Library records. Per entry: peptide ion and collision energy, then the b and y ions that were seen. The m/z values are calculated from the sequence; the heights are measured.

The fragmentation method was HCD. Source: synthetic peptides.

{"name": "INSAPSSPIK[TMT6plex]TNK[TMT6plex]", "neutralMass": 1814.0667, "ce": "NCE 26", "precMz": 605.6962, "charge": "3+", "productMz": [228.134, 315.166, 376.276, 386.203, 474.816, 490.319, 579.884, 591.366, 623.400, 666.916, 715.443, 750.961, 794.477, 851.499], "rel_int": [10, 7, 1, 4, 3, 1, 13, 2, 5, 6, 100, 8, 21, 4], "annotation": ["b2", "b3", "y1", "b4", "y4^2", "y2", "y6^2", "y3", "y7^2", "y8^2", "y9^2", "y10^2", "y11^2", "y12^2"]}

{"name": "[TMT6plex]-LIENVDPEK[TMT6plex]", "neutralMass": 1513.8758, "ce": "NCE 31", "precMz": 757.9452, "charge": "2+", "productMz": [343.254, 376.276, 456.338, 585.381, 602.371, 699.424, 717.398, 798.492, 816.466, 913.519, 930.509, 1059.552, 1139.615, 1172.636], "rel_int": [14, 12, 10, 10, 100, 7, 9, 8, 3, 78, 6, 7, 4, 7], "annotation": ["b1", "y1", "b2", "b3", "y3", "b4", "y4", "b5", "y5", "b6", "y6", "y7", "b8", "y8"]}

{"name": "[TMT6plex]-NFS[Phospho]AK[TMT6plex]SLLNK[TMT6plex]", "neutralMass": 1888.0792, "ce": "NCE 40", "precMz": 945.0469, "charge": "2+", "productMz": [344.213, 376.276, 490.319, 491.282, 616.411, 716.487, 803.519, 1160.777, 1231.814], "rel_int": [74, 100, 51, 21, 22, 19, 34, 18, 7], "annotation": ["b1", "y1", "y2", "b2", "y7^2", "y4", "y5", "y6", "y7"]}

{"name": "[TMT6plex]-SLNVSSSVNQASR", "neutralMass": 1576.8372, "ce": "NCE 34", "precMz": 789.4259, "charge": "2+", "productMz": [175.119, 262.151, 317.202, 333.188, 430.286, 461.247, 544.329, 575.290, 643.398, 674.358, 730.430, 761.390, 817.462, 848.422, 904.494, 935.454, 1003.562, 1034.522, 1117.605, 1148.565, 1245.664, 1261.650, 1316.701, 1403.733], "rel_int": [54, 11, 94, 13, 63, 13, 100, 17, 70, 10, 35, 19, 21, 29, 30, 79, 24, 27, 19, 52, 13, 29, 8, 15], "annotation": ["y1", "y2", "b1", "y3", "b2", "y4", "b3", "y5", "b4", "y6", "b5", "y7", "b6", "y8", "b7", "y9", "b8", "y10", "b9", "y11", "b10", "y12", "b11", "b12"]}

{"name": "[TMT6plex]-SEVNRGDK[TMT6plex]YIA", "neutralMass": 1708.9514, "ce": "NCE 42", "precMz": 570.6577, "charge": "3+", "productMz": [203.139, 317.202, 408.232, 436.743, 446.245, 494.256, 526.309, 545.313, 583.330, 632.864, 659.356, 697.385, 723.460, 754.417, 838.487, 895.509, 987.506], "rel_int": [9, 22, 20, 5, 98, 100, 7, 48, 4, 16, 23, 7, 27, 2, 4, 18, 12], "annotation": ["y2", "b1", "b5^2", "b6^2", "b2", "b7^2", "y7^2", "b3", "y8^2", "y9^2", "b4", "y10^2", "y4", "b9^2", "y5", "y6", "b7"]}